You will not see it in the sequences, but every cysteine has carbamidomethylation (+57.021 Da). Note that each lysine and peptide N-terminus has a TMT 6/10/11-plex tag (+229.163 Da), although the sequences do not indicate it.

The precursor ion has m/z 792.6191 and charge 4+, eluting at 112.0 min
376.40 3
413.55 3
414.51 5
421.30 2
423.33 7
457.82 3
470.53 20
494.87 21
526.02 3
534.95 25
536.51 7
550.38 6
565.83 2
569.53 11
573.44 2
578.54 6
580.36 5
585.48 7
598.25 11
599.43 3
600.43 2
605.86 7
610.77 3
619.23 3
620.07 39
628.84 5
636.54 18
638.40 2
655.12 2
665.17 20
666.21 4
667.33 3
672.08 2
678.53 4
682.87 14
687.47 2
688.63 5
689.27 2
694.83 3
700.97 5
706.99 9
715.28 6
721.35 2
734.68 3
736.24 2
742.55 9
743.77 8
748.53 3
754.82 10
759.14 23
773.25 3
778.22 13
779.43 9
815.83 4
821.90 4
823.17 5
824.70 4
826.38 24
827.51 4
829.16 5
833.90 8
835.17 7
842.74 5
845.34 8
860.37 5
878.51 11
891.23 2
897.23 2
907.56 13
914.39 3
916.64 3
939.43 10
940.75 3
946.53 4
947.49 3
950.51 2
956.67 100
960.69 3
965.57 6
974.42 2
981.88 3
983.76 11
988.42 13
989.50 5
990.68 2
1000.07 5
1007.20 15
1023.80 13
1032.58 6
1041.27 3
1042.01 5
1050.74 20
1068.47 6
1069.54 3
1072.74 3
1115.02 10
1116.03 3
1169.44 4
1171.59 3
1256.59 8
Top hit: PSPSPMIESTPMSIAGDAT[Phospho]PLLDEMDR
P(correct): 95%
PTMs: phosphorylation on T19
Matched intensity: 44%
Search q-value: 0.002
What each peak is:
y5: 665.17
y6: 778.22
y8: 988.42
y8 2+: 494.87
y9: 1169.44
y12 2+: 706.99
y13 2+: 742.55
y17 2+: 956.67
y18 2+: 1007.20
y19 2+: 1050.74
y20 2+: 1115.02
b4: 598.25
b6: 826.38
b7: 939.43
b8: 1068.47
b8 2+: 534.95
b10: 1256.59
b15 2+: 878.51
b4 13C: 599.43
y5 13C: 666.21
b6 13C: 827.51
y8 13C: 989.50
b8 13C: 1069.54

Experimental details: Species sampled: Homo sapiens. Conditions of this sample: strain: HEK293T; material: cells; extract: phosphopeptide enrichment (Fe-NTA); fraction: 5. Proteolytic enzyme: trypsin. Acquisition: CID on Orbitrap Fusion Lumos. Fragment tolerance: 0.5 m/z.